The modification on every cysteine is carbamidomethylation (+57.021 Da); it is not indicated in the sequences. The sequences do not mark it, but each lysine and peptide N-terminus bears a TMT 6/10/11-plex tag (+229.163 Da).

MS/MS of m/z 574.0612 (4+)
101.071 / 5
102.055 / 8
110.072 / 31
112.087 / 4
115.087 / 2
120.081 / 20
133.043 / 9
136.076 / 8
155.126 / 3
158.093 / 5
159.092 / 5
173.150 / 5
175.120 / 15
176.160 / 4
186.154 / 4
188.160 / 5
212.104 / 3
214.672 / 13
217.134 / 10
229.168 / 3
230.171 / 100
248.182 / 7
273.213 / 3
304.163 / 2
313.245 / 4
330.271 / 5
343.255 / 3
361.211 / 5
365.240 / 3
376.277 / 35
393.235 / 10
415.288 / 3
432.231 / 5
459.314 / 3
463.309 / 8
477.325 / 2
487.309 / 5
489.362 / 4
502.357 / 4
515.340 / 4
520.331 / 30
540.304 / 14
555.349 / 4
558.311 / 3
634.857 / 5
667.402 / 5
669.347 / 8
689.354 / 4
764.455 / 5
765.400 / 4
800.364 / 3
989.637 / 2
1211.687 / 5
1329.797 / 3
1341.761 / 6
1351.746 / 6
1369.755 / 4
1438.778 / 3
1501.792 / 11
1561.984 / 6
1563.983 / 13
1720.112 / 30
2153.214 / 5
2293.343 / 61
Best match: YFEQGKGTCPFGSK
Confidence: confident
Mods: only the fixed ones
Formula: C96[13C]12H164N21[15N]3O28S
Cleavages seen: 11 of 13
Observed mass: 2292.216 Da
Marked peaks:
101.071  imm(Q)
102.055  imm(E)
120.081  imm(F)
133.043  imm(C(cam))
136.076  imm(Y)
230.171  intact tag
365.240  a(1)
376.277  y(1)
393.235  b(1)
463.309  y(2)
520.331  y(3)
540.304  b(2)
634.857  b(7)^2
667.402  y(4)
669.347  b(3)
764.455  y(5)
765.400  b(9)^2
1211.687  b(6)
1341.761  a(8)
1351.746  b(8)-18
1369.755  b(8)

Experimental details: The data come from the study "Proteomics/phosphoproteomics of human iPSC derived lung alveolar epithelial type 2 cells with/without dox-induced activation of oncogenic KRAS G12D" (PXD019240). The sample was taken from Homo sapiens. Sample details: strain: iPSC line with NKX2-1 GFP and SFTPC tdTomato reporters; material: iPSC-derived alveolar epithelial type 2 cells; genotype: doxycycline-inducible KRAS G12D in AAVS1; extract: whole proteome; tmt mix: doxycycline vs vehicle. Cleavage enzyme: trypsin. The data come from Q Exactive HF-X. Where isotope peaks gave a fragment's charge, it was converted to its singly charged m/z.